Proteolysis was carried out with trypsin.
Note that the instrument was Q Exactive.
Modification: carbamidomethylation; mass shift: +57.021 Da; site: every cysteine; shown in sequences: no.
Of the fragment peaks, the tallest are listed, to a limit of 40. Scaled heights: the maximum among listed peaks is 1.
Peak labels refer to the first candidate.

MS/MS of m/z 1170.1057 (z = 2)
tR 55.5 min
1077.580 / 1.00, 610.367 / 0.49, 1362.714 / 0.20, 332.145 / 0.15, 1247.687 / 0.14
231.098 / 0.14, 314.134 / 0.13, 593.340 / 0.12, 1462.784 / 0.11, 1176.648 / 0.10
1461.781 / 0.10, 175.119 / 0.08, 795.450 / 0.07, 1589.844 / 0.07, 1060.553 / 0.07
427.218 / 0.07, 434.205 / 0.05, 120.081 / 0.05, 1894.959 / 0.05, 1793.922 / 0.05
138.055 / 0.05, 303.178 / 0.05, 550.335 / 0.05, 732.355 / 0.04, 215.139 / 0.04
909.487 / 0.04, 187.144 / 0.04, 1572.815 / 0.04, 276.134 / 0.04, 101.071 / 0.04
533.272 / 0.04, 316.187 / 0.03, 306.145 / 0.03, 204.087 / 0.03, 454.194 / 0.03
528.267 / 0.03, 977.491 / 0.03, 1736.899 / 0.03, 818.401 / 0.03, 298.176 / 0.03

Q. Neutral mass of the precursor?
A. 2338.197 Da, where the mass equals 2 times (m/z − 1.00728).

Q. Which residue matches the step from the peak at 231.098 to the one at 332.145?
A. Observed difference: 101.047. Matching residue: threonine (T). Residue mass: 101.048.

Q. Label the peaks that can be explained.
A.
mz,ion
101.071,imm Q
120.081,imm F
175.119,y1
187.144,int. TI-CO
215.139,int. TI
231.098,b2
276.134,int. FQ
298.176,int. TIT-H2O
303.178,y2
306.145,int. TGF
314.134,b3-H2O
316.187,int. TIT
332.145,b3
427.218,b4-H2O
434.205,int. TGFQ
528.267,b5-H2O
593.340,y5-NH3
610.367,y5
732.355,b7-H2O
795.450,y7
909.487,y8
977.491,b9
1060.553,y10-NH3
1077.580,y10
1176.648,y11
1247.687,y12
1362.714,y13
1461.781,y14
1462.784,y14 13C
1572.815,y15-NH3
1589.844,y15
1736.899,y16
1793.922,y17

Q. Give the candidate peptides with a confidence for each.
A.
1. TETITGFQVDAVPANGQPPIQR (99%)

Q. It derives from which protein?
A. Fibronectin (FN1, Q28377), residues 1929 to 1950.